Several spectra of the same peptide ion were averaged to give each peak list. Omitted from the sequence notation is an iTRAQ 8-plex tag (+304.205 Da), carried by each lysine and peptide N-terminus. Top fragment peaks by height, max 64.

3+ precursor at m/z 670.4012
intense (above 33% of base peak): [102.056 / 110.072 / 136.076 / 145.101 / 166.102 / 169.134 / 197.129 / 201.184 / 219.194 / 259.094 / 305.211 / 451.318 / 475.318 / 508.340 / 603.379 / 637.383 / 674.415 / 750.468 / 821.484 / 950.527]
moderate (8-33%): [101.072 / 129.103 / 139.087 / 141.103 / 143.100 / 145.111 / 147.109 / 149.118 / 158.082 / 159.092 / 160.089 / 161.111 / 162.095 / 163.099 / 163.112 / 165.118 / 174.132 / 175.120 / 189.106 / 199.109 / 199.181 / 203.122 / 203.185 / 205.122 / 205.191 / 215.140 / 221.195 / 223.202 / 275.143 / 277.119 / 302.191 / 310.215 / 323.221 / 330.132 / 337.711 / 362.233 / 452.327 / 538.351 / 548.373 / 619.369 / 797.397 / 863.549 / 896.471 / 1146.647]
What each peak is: 101.072 immonium Q, 102.056 immonium E, 305.211 cleaved tag, 310.215 int PVL, 362.233 b1, 451.318 y1, 452.327 y1 isotope, 475.318 b2, 508.340 y2, 603.379 b3, 619.369 y3-H2O, 637.383 y3, 674.415 b4, 750.468 y4, 821.484 b5, 863.549 y5, 950.527 b6, 1146.647 b8
Possible peptides:
1. GIQAFEPVLIEGK - 99%
Modifications: only the fixed ones; Elemental formula: C79[13C]14H153N21[15N]2O25; Calculated mass: 2008.1818 Da; Explained intensity: 38%; Cleavages seen: 11 of 12; Protein: DNA-directed RNA polymerase subunit beta' (rpoC, P0A8T7); Residues: 433-445; Taxon: Escherichia coli

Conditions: Material from Escherichia coli was analysed. For these spectra the fragmentation method was HCD.